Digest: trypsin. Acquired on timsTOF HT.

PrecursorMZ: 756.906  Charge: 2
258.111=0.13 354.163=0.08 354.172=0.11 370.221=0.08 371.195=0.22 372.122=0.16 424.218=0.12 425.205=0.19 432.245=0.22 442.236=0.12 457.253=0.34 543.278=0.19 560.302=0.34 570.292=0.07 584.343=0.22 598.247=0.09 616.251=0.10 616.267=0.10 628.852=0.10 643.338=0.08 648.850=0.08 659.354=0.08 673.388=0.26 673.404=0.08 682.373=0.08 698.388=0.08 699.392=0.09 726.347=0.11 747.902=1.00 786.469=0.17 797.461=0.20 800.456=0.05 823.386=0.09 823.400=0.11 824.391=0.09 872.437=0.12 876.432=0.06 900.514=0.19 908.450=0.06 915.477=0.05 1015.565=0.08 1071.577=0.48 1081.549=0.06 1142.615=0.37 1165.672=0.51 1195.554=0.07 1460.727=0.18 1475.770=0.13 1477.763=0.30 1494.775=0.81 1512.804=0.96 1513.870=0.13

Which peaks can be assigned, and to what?
258.111 b2; 354.163 b3-NH3; 371.195 b3; 424.218 b4-H2O; 425.205 b4-NH3; 432.245 y4; 543.278 y5-NH3; 560.302 y5; 673.388 y6; 747.902 precursor-H2O^2; 786.469 y7; 823.400 b8-NH3; 900.514 y8; 1071.577 y10; 1142.615 y11; 1512.804 precursor

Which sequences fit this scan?
QELAGNNLLQDLGK (99%)